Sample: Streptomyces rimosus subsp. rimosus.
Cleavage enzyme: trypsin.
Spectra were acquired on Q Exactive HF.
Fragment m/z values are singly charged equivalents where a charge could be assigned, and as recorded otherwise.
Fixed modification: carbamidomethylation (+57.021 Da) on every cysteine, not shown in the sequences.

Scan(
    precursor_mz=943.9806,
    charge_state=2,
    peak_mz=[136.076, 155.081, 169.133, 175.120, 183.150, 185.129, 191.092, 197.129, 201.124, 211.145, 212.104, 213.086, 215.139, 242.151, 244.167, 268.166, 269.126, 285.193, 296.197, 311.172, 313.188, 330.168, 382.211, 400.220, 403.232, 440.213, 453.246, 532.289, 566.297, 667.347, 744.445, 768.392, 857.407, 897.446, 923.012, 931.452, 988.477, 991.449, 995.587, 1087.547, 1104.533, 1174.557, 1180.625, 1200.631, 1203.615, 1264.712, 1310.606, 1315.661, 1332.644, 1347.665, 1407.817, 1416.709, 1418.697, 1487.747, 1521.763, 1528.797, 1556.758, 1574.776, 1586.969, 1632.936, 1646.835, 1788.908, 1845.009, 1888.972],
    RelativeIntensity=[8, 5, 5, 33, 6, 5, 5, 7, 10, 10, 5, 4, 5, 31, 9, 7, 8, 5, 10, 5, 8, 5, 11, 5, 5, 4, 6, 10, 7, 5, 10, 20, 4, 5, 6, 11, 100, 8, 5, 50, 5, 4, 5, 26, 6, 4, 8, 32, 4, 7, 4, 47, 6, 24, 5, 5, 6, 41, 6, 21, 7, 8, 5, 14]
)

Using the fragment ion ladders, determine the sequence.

The precursor, m/z 943.9806 with charge state 2+, has neutral mass 1885.947 Da.

We read the y series from the C-terminus, starting from water plus a proton (19.018):
y1 175.120: +156.102 = R
y3 403.232: +228.112 = maybe D + L/I, or E + V, or M + P; order not shown
y4 566.297: +163.065 = Y
y5 667.347: +101.050 = T
y6 768.392: +101.045 = T
y7 931.452: +163.060 = Y
y8 988.477: +57.025 = G
y9 1087.547: +99.070 = V
y10 1200.631: +113.084 = L/I
y11 1315.661: +115.030 = D
y12 1416.709: +101.048 = T
y13 1487.747: +71.038 = A
y14 1574.776: +87.029 = S
MH+ exceeds the last y ion by 312.18, corresponding to an unassigned stretch

The b ladder begins at 1.007 (a proton) and is read from the N-terminus:
b ion 242.151: +241.144 = maybe L/I + Q; order not shown
b ion 313.188: +71.037 = A
b ion 400.220: +87.032 = S

Sequence with mass gaps: [241.144 Da]ASATDLVGYTTY[228.112 Da]R. Read L as L or I.

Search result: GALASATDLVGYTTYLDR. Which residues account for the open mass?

GAL accounts for the 241.144 gap (calc. 241.143).
LD accounts for the 228.112 gap (calc. 228.111).
Whole peptide: calculated 1885.942 Da, measured 1885.947.

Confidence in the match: near certain, 99%
Fragment ions:
- imm. Y, 136.076
- y1, 175.120
- AL internal, 185.129
- b3, 242.151
- a4, 285.193
- b4, 313.188
- TDL internal, 330.168
- b5-H2O, 382.211
- b5, 400.220
- y3, 403.232
- b6-H2O, 453.246
- y4, 566.297
- y5, 667.347
- y6, 768.392
- y7, 931.452
- y8, 988.477
- y9, 1087.547
- y10, 1200.631
- y11, 1315.661
- y12, 1416.709
- y13, 1487.747
- y14-H2O, 1556.758
- y14, 1574.776